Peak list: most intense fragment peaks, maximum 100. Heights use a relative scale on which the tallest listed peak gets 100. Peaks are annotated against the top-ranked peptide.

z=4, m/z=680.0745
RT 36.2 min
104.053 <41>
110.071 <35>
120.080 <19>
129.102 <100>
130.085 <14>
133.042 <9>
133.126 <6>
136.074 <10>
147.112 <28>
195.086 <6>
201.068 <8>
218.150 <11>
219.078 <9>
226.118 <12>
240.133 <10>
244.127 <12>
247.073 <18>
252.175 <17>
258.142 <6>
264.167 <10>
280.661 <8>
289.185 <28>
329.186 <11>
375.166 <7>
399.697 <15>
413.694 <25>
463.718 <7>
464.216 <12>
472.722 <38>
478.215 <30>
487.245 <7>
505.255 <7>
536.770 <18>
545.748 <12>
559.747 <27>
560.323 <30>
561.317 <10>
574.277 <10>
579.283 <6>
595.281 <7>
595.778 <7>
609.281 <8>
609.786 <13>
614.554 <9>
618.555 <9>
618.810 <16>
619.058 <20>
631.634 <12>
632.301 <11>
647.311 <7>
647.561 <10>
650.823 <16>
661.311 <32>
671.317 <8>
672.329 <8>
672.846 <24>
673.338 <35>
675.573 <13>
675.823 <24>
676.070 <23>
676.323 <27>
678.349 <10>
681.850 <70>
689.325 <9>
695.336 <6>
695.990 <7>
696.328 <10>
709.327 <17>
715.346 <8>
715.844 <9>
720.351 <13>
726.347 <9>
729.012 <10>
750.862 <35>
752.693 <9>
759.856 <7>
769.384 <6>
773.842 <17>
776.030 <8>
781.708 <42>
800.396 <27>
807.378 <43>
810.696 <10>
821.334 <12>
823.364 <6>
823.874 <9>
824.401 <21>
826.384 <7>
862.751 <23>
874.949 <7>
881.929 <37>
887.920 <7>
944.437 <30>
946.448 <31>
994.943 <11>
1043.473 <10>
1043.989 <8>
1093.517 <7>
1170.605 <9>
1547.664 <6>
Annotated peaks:
ion	m/z
y1 +K	147.112
y2 +A	218.150
y3 +A	289.185
y5 +TD	505.255
y7 +SQ	720.351
y8 +S	807.378
y9 +H	944.437
y9(2+)	472.722
y10(2+) +K	536.770
y12(2+) +VE	650.823
y13(2+) +E	715.346
y14(2+) +A	750.862
y15(2+) +V	800.396
y16(2+) +Y	881.929
y17(2+) +E	946.448
y19(3+) +GH	695.990
y20(3+) +V	729.012
y21(3+) +A	752.693
y22(3+) +S	781.708
y23(3+) +K	824.401
y23(4+)	618.555
y24(3+) +D	862.751
y24(4+)	647.311
b2 +MD	247.073
b3 +K	375.166
b6 +SAV	632.301
b7 +G	689.325
b8 +H	826.384
b8(2+)	413.694
b9(2+) +E	478.215
b10(2+) +Y	559.747
b11(2+) +V	609.281
b13(2+) +AE	709.327
y1-18	129.102
y1-17	130.085
y5-18	487.245
y5-18(2+)	244.127
y9-18(2+)	463.718
b7-18	671.317
a2	219.078
precursor-18(4+)	675.573
internal GH	195.086
internal EK-18	240.133
internal EK	258.142
imm. M	104.053
imm. H	110.071
imm. Y	136.074
y23(4+) M+1	618.810
y23(4+) M+2	619.058
y24(4+) M+1	647.561
precursor-18(4+) M+1	675.823
precursor-18(4+) M+2	676.070
precursor-18(4+) M+3	676.323
y19(3+) M+1	696.328
y13(2+) M+1	715.844
Assignment: MDKSAVGHEYVAEVEKHSSQTDAAK (very high, 99%)
Formula: C114H181N33O42S
Share of listed intensity explained: 65%
Bonds covered: 21 of 24
Protein match: Hematopoietic lineage cell-specific protein (HCLS1, P14317)
Position in protein: 94-118
Organism: Homo sapiens
Precursor neutral mass: 2716.269 Da

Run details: Sample from Homo sapiens. Sample conditions: extract: whole proteome; method: triplex SILAC (light/medium/heavy), basic reversed-phase fractionation, Q Exactive; silac mix: light lenalidomide 1 uM, medium lenalidomide 10 uM, heavy DMSO; fraction: 19. Cleaved with trypsin. Which fragmentation method? HCD.